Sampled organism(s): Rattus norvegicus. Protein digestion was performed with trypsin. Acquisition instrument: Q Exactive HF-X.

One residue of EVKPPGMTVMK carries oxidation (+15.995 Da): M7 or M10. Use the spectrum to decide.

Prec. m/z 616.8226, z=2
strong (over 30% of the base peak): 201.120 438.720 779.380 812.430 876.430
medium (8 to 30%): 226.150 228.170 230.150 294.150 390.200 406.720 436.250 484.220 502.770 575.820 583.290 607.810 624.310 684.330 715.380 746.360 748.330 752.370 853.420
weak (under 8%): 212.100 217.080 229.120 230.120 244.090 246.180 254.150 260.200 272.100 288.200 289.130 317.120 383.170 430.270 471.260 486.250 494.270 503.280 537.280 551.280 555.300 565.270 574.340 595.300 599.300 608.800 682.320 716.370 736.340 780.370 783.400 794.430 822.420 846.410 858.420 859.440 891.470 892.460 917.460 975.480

The site turns out to be M10: EVKPPGMTVM(+15.99)K. y2 at 294.150 and y4 at 494.270 will fit M10 but will not fit M7.

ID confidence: 99%
Peaks accounted for:
294.150  y2
494.270  y4
682.320  y6
779.380  y7
390.200  y7++
876.430  y8
438.720  y8++
502.770  y9++
229.120  b2
230.150  y2-CH4SO
430.270  y4-CH4SO
715.380  y7-CH4SO
858.420  y8-H2O
406.720  y8-CH4SO++
436.250  b4-H2O
822.420  b8-H2O
201.120  a2
607.810  p-H2O++
228.170  internal VK
583.290  internal PPGMTV